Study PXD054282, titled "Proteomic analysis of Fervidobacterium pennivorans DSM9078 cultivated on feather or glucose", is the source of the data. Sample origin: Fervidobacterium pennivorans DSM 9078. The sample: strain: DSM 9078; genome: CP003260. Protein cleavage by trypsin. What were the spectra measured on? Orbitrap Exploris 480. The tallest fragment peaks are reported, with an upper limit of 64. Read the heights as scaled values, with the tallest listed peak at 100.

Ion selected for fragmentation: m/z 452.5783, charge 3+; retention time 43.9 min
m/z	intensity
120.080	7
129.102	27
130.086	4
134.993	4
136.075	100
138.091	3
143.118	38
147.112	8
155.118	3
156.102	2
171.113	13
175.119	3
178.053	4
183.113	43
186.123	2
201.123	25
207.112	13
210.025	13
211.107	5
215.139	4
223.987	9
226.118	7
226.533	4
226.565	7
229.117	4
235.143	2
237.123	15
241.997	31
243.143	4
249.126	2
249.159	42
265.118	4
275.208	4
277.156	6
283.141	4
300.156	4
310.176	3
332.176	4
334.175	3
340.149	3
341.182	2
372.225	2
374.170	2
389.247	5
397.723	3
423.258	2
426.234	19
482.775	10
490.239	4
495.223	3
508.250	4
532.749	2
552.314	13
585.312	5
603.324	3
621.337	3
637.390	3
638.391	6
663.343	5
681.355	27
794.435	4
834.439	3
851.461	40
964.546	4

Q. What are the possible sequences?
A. EVYIGIEYNKK [0.99]

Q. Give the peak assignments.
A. y1 147.112, y2 275.208, y3 389.247, y4 552.314, y5 681.355, y5^2+ 341.182, y6 794.435, y6^2+ 397.723, y7 851.461, y7^2+ 426.234, y8 964.546, y8^2+ 482.775, b2 229.117, y1-H2O 129.102, y1-NH3 130.086, y3-NH3 372.225, y5-H2O 663.343, y5-H2O^2+ 332.176, y7-NH3 834.439, b2-H2O 211.107, b3-H2O 374.170, a2 201.123, internal IG-CO 143.118, internal IG 171.113, internal NK 243.143, internal YI-CO 249.159, internal YI 277.156, internal GIE 300.156, internal YIG 334.175, imm(Y) 136.075

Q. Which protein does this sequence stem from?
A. Ion-translocating oxidoreductase complex subunit C (rnfC, H9U9Z4), residues 195 to 205.

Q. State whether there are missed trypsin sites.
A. n = 1; after K10.